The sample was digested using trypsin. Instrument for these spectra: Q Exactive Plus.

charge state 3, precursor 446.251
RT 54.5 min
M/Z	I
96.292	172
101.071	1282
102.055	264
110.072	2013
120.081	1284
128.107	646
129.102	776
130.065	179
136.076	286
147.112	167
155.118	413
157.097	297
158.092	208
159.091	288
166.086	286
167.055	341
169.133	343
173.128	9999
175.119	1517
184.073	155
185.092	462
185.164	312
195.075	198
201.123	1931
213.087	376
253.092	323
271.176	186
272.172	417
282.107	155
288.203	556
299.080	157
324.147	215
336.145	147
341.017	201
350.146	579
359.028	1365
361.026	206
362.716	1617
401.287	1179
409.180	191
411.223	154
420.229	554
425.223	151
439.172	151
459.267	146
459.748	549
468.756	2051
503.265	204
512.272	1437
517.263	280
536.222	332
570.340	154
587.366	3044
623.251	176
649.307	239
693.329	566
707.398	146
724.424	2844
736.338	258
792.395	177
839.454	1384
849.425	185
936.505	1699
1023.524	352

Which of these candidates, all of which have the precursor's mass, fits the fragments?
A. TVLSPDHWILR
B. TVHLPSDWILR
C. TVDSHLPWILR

Best fit: A

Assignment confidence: high, 99%
Interpreted peaks:
175.12,y1
288.20,y2
401.29,y3
587.37,y4
724.42,y5
362.72,y5 2+
839.45,y6
420.23,y6 2+
936.51,y7
468.76,y7 2+
512.27,y8 2+
201.12,b2
158.09,y1-NH3
271.18,y2-NH3
570.34,y4-NH3
707.40,y5-NH3
411.22,y6-H2O 2+
459.75,y7-H2O 2+
503.27,y8-H2O 2+
173.13,a2
157.10,int. SP-CO
185.09,int. SP
213.09,int. PD
253.09,int. DH
324.15,int. HW
350.15,int. PDH
439.17,int. DHW
536.22,int. PDHW
649.31,int. PDHWI
110.07,H immonium
159.09,W immonium